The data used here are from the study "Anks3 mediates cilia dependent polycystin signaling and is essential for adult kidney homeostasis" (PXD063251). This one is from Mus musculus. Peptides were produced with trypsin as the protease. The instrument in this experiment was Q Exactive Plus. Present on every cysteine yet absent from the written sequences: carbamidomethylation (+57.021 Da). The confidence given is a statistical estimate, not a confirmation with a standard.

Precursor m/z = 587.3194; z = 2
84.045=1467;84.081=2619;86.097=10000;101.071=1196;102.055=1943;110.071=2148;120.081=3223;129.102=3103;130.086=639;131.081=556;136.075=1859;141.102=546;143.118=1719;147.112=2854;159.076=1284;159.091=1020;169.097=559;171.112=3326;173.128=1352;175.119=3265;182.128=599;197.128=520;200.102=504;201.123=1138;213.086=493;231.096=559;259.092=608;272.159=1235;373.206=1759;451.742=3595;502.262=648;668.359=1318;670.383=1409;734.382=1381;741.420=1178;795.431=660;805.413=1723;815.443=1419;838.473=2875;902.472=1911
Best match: GLTPAGM[Oxidation]LIER, 99%
Modifications: oxidation on M7
Chemical formula: C50H88N14O16S
Calculated monoisotopic mass: 1172.6223 Da
Matched intensity: 55%
Organism: Mus musculus
Observed mass: 1172.624 Da
Peak labels: {"imm(E-H2O)": 84.045, "imm(L/I)": 86.097, "imm(E)": 102.055, "PA-CO internal": 141.102, "a2+": 143.118, "PA internal": 169.097, "b2+": 171.112, "y1+": 175.119, "b3+": 272.159, "y8++": 451.742, "y9++": 502.262, "y6-CH4SO+": 670.383, "y6+": 734.382, "y7-CH4SO+": 741.420, "y7+": 805.413, "y8-CH4SO+": 838.473, "y8+": 902.472}